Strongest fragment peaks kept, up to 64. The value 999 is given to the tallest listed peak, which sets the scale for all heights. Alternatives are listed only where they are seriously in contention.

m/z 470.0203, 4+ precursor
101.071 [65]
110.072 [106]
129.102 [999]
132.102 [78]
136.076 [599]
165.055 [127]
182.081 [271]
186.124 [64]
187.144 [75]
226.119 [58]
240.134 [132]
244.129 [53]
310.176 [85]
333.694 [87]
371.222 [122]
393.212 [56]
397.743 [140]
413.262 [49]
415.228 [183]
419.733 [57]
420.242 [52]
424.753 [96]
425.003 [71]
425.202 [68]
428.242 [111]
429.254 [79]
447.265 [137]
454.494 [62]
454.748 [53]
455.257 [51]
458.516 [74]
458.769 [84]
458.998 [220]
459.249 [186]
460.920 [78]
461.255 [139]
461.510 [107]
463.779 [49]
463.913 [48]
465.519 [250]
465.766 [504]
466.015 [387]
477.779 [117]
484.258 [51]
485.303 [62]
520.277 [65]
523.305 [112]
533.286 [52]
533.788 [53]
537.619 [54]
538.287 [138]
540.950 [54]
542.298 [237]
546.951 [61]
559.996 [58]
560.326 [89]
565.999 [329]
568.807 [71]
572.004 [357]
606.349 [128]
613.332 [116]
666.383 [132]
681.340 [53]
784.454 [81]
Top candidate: RKQAEKNVEKKIDKY
Posterior probability: 99%
Could also be: none found
Modified residues: none
Calculated mass: 1876.0530 Da
Precursor mass error: -0.5 ppm
Share of listed intensity explained: 50%
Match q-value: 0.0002
Taxon: Homo sapiens
Precursor neutral mass: 1876.052 Da
Order not shown by the fragments: R1-Q3, A4-K6
Annotation:
ion	m/z
imm. Q	101.071
imm. Y	136.076
y1	182.081
int. DK	244.129
y2	310.176
y5^2	333.694
b6^2	371.222
y6^2	397.743
b3	413.262
b7-NH3^2	419.733
y3	425.202
b7^2	428.242
b11^3	447.265
precursor-H2O^4	465.519
precursor-NH3^4	465.766
precursor-NH3^4+i	466.015
b8^2	477.779
y4-H2O	520.277
b13^3	523.305
b9-H2O^2	533.286
b9-NH3^2	533.788
y4	538.287
b9^2	542.298
b14^3	565.999
b10^2	606.349
y5	666.383
b13^2	784.454

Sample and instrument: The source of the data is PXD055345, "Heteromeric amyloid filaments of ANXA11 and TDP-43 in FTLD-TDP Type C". The biological source of the sample is Homo sapiens. Proteins were proteolysed with chymotrypsin. These are HCD spectra acquired on Q Exactive Plus.